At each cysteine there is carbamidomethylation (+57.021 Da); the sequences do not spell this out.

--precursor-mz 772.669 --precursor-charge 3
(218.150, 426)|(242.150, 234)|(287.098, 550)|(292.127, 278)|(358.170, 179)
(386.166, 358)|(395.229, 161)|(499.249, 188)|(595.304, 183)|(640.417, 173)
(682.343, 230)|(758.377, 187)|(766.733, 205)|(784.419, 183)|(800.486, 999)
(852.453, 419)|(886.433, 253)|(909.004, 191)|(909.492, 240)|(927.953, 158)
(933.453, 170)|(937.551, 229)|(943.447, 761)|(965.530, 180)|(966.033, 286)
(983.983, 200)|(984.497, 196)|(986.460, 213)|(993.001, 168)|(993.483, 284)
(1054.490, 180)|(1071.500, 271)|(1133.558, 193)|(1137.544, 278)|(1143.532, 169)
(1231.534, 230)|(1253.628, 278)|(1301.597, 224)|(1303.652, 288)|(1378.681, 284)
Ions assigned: [(943.447, "y9"), (292.127, "int. GFS"), (1071.500, "y10"), (886.433, "y8"), (682.343, "y6"), (1231.534, "y11"), (595.304, "y5"), (1054.490, "y10-NH3"), (395.229, "y3")]
Peptide call: SDFSTAAGQGYCQGGFSAEFTK [strong, 90%]
Theoretical neutral mass: 2314.9801 Da | Explained intensity: 23% | Bonds covered: 7 of 21 | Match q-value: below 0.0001 | Measured neutral mass: 2314.985 Da
Probably mixed in: DGNVLLHEMQIQHPTASLIAK [z=3] - y2 218.150, b3 287.098, b4 386.166, b5 499.249, y8 800.486

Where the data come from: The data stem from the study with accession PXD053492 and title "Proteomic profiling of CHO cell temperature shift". Species sampled: Cricetulus griseus. Proteins were subjected to digestion with trypsin. The spectra come from Orbitrap Eclipse, and fragmentation was by HCD.